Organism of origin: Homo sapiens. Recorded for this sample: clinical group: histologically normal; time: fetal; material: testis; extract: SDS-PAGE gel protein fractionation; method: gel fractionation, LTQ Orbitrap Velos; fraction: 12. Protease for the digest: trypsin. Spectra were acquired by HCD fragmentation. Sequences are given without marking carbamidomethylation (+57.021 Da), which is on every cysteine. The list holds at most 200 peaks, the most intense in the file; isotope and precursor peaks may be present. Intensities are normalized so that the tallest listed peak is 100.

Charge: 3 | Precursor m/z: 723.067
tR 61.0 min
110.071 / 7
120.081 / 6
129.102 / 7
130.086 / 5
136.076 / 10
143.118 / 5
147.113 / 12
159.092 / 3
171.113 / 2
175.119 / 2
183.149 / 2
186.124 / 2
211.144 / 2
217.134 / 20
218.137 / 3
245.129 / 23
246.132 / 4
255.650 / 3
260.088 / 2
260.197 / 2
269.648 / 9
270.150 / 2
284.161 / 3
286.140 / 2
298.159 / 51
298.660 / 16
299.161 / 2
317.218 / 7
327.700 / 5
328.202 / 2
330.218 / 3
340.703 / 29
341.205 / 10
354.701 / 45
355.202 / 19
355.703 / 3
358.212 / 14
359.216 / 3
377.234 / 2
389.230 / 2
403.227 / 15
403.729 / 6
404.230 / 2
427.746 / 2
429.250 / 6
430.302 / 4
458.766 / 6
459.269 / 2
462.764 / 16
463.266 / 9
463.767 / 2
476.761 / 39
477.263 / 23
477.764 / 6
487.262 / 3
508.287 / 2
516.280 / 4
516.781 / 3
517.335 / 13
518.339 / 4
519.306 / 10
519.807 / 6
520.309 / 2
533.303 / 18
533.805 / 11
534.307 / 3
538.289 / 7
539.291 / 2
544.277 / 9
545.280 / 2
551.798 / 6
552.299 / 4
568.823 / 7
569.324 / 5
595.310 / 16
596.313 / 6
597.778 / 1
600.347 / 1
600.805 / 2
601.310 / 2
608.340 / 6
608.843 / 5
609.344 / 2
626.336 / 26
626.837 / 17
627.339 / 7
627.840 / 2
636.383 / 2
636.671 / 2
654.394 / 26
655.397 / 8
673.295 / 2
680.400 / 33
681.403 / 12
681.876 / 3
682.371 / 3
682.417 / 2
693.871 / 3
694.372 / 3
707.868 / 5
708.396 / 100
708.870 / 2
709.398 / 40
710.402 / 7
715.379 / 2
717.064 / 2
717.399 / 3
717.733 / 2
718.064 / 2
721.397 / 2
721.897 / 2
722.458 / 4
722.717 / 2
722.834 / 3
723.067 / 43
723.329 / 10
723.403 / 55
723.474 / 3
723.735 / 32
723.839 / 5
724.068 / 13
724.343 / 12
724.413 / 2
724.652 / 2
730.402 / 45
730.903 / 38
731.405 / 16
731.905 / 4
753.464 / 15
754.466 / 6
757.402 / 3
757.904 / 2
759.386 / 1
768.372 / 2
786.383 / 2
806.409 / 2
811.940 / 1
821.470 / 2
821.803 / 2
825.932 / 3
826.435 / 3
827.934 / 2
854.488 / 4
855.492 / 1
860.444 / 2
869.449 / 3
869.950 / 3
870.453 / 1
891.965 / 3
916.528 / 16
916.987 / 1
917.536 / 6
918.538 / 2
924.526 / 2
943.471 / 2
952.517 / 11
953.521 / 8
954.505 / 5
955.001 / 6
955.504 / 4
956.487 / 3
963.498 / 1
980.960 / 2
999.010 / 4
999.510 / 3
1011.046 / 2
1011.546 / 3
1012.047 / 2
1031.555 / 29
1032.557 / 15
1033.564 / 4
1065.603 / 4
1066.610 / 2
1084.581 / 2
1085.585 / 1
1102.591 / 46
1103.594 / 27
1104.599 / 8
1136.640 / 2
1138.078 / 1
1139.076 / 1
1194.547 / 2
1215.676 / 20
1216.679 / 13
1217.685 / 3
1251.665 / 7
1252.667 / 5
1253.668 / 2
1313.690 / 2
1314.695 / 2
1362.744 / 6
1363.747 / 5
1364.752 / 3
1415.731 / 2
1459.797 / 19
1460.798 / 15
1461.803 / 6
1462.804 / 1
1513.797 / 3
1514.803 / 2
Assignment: RFPHGIPFLADYVHSLGLK, probability 99%
Modified residues: none | Formula: C104H155N27O24 | Calculated monoisotopic mass: 2166.1738 Da | Explained intensity: 87% | Protein: Alpha-N-acetylgalactosaminidase (NAGA, P17050) | Protein positions: 97-115 | Protein's organism: Homo sapiens | Observed mass: 2166.179 Da | Residues the ladder does not order: R1-H4
Marked peaks:
H immonium 110.07
F immonium 120.08
y1-H2O 129.10
y1-NH3 130.09
Y immonium 136.08
internal GI-CO 143.12
y1 147.11
internal GI 171.11
internal IP-CO 183.15
internal IP 211.14
internal FP-CO 217.13
internal FP-CO 13C 218.14
internal FP 245.13
internal FP 13C 246.13
y2 260.20
b4^2 269.65
b4^2 13C 270.15
b5^2 298.16
b5^2 13C 298.66
b5^2 13C2 299.16
y3 317.22
y6^2 327.70
y6^2 13C 328.20
b6^2 354.70
b6^2 13C 355.20
b6^2 13C2 355.70
internal IPF 358.21
internal IPF 13C 359.22
y7^2 377.23
b7^2 403.23
b7^2 13C 403.73
b7^2 13C2 404.23
internal PFLA 429.25
y4 430.30
y8^2 458.77
y8^2 13C 459.27
b8^2 476.76
b8^2 13C 477.26
b8^2 13C2 477.76
y9^2 516.28
y9^2 13C 516.78
y5 517.34
y5 13C 518.34
b9^2 533.30
b9^2 13C 533.81
b9^2 13C2 534.31
b4 538.29
b4 13C 539.29
internal PFLAD 544.28
internal PFLAD 13C 545.28
y10^2 551.80
y10^2 13C 552.30
b10^2 568.82
b10^2 13C 569.32
b5 595.31
b5 13C 596.31
y11^2 608.34
y11^2 13C 608.84
y11^2 13C2 609.34
b11^2 626.34
b11^2 13C 626.84
b11^2 13C2 627.34
b11^2 13C3 627.84
y6-H2O 636.38
y6 654.39
y6 13C 655.40
a6 680.40
a6 13C 681.40
y12^2 681.88
b12^2 707.87
b6 708.40
b6 13C 709.40
b6 13C2 710.40
parent-H2O^3 717.06
parent-H2O^3 13C 717.40
parent-H2O^3 13C2 717.73
parent-H2O^3 13C3 718.06
y13-H2O^2 721.40
y13-H2O^2 13C 721.90
parent^3 723.07
parent^3 13C 723.40
parent^3 13C2 723.74
parent^3 13C3 724.07
y13^2 730.40
y13^2 13C 730.90
y13^2 13C2 731.41
y13^2 13C3 731.91
y7 753.46
y7 13C 754.47
b13^2 757.40
b13^2 13C 757.90
b14^2 825.93
b14^2 13C 826.44
b15-H2O^2 860.44
b15^2 869.45
b15^2 13C 869.95
b15^2 13C2 870.45
y8 916.53
b16-H2O^2 916.99
y8 13C 917.54
y8 13C2 918.54
a8 924.53
b8 952.52
b8 13C 953.52
b17^2 954.51
b17^2 13C 955.00
b17^2 13C2 955.50
b18^2 1011.05
b18^2 13C 1011.55
b18^2 13C2 1012.05
y9 1031.56
y9 13C 1032.56
y9 13C2 1033.56
b9 1065.60
b9 13C 1066.61
y10-H2O 1084.58
y10-H2O 13C 1085.59
y10 1102.59
y10 13C 1103.59
y10 13C2 1104.60
b10 1136.64
y11 1215.68
y11 13C 1216.68
y11 13C2 1217.69
b11 1251.67
b11 13C 1252.67
b11 13C2 1253.67
y12 1362.74
y12 13C 1363.75
y12 13C2 1364.75
y13 1459.80
y13 13C 1460.80
y13 13C2 1461.80
y13 13C3 1462.80
b13 1513.80
b13 13C 1514.80